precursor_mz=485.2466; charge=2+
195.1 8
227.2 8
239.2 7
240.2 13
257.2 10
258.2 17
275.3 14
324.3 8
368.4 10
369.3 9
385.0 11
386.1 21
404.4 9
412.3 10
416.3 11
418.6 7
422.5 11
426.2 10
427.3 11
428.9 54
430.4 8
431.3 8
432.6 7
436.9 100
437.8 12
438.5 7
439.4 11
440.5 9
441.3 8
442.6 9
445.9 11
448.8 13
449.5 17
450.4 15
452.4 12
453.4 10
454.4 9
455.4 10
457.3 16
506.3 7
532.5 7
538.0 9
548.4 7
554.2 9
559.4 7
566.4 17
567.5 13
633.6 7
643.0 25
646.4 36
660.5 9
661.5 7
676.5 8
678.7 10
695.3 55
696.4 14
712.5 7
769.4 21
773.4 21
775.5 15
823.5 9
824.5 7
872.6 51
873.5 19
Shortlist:
1. PPELEEQK 99%
Mods: none | Formula: C42H68N10O16 | Theoretical neutral mass: 968.4815 Da | Bond coverage: 6 of 7 | Protein: Pyruvate dehydrogenase E1 component subunit alpha (pdhA, Q601D7) | Order not shown by the fragments: L4-E5
Fragment ions: y2 +QK = 275.3, y3 +E = 404.4, y5 +LE = 646.4, y6 +E = 775.5, y7 +P = 872.6, y7++ = 436.9, b2 +PP = 195.1, b3 +E = 324.3, b5 +LE = 566.4, b6 +E = 695.3, b7 +Q = 823.5, y2-H2O = 257.2, b5-H2O = 548.4, b6 isotope = 696.4, y7 isotope = 873.5

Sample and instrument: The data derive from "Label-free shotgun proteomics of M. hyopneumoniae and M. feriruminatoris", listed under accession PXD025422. The study's record names Mesomycoplasma hyopneumoniae 232 and Mycoplasma feriruminatoris. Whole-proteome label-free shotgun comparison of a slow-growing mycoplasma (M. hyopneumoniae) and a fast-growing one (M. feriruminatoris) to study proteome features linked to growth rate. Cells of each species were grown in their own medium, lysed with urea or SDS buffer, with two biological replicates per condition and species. The sample: strain: 232; material: cells; medium: Hayflick medium without glucose with 0.5% sodium pyruvate; time: 48 h growth. The protein sample was treated with trypsin for digestion. Recorded with CID fragmentation (instrument: LTQ Orbitrap Velos). Fragment m/z values are accurate only to about 0.5.